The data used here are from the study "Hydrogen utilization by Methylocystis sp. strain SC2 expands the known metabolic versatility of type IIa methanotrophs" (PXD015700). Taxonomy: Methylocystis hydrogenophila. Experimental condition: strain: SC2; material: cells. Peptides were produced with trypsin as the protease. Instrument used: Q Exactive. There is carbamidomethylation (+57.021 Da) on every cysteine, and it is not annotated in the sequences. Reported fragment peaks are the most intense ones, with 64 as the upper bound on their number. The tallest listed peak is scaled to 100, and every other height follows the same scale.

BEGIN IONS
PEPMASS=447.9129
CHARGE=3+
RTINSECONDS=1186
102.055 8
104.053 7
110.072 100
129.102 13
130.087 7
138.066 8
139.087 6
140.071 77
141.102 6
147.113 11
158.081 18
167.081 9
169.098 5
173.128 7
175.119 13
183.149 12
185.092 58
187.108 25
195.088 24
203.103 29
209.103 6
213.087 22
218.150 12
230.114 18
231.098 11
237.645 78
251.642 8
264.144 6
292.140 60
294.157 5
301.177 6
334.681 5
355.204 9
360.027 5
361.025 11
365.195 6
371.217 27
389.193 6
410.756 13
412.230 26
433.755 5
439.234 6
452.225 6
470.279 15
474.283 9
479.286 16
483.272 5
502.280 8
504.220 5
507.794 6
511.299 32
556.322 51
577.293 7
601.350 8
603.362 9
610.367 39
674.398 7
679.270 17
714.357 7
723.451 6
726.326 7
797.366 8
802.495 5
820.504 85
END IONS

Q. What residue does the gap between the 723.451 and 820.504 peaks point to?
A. Taking the difference yields 97.053, in agreement with proline (P), residue mass 97.053.

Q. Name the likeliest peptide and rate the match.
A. ETPGHPIVVGHAK
Match probability: 0.99

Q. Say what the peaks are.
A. a1+ (102.06) | Imm-H (110.07) | y1-H2O+ (129.10) | y1-NH3+ (130.09) | y1+ (147.11) | int GH (195.09) | a2+ (203.10) | int HA (209.10) | b2-H2O+ (213.09) | y2+ (218.15) | b2+ (231.10) | int PGH (292.14) | int VGH (294.16) | int VGHA (365.20) | y11+++ (371.22) | int PGHP (389.19) | y8++ (410.76) | y4+ (412.23) | y9++ (479.29) | int PGHPI (502.28) | b5-H2O+ (504.22) | y10++ (507.79) | y5+ (511.30) | y11++ (556.32) | int PGHPIV (601.35) | int PIVVGH (603.36) | y6+ (610.37) | b7-H2O+ (714.36) | y7+ (723.45) | y8+ (820.50)